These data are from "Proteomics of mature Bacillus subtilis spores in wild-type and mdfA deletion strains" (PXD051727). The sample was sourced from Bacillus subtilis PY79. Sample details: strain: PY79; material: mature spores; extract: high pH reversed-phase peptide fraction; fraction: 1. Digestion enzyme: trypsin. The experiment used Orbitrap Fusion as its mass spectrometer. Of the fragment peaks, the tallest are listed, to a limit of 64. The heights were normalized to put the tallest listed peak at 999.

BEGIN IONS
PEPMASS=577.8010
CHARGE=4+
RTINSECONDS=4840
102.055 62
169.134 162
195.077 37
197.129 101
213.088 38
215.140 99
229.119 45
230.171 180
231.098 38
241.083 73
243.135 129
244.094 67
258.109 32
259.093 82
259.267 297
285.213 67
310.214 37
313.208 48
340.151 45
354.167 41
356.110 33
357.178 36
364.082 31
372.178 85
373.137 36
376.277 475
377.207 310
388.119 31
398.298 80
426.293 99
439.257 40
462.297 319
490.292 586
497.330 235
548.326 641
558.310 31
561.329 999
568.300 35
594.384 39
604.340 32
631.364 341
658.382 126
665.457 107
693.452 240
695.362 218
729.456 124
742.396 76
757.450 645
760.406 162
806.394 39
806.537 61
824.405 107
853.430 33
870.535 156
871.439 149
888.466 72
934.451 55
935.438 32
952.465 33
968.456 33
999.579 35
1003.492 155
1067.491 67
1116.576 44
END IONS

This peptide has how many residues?
Peptide length = 16 residues.

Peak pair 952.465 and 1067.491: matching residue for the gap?
The spacing of 115.026 matches aspartate (D), whose residue mass is 115.027.

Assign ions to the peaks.
376.277 (y1), 548.326 (y3), 695.362 (y4), 824.405 (y5), 952.465 (y6), 1067.491 (y7), 377.207 (b1), 490.292 (b2), 561.329 (b3), 658.382 (b4), 757.450 (b5), 870.535 (b6), 999.579 (b7), 631.364 (y4-CH4SO), 760.406 (y5-CH4SO), 806.394 (y5-H2O), 888.466 (y6-CH4SO), 934.451 (y6-H2O), 935.438 (y6-NH3), 1003.492 (y7-CH4SO), 1116.576 (y8-CH4SO), 426.293 (b2-CH4SO), 497.330 (b3-CH4SO), 594.384 (b4-CH4SO), 693.452 (b5-CH4SO), 806.537 (b6-CH4SO), 462.297 (a2), 729.456 (a5), 169.134 (internal PV-CO), 197.129 (internal PV), 215.140 (internal LE-CO), 229.119 (internal LD), 231.098 (internal EE-CO), 241.083 (internal EE-H2O), 243.135 (internal LE), 244.094 (internal DQ), 258.109 (internal QE), 259.093 (internal EE), 310.214 (internal PVL), 354.167 (internal LEE-H2O), 357.178 (internal LDQ), 372.178 (internal LEE), 373.137 (internal DQE), 439.257 (internal PVLE), 568.300 (internal PVLEE), 102.055 (immonium E), 230.171 (intact tag)

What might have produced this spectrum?
#1 (tmt)-M(ox)IAPVLEELDQEM(ox)GDK(tmt): 99%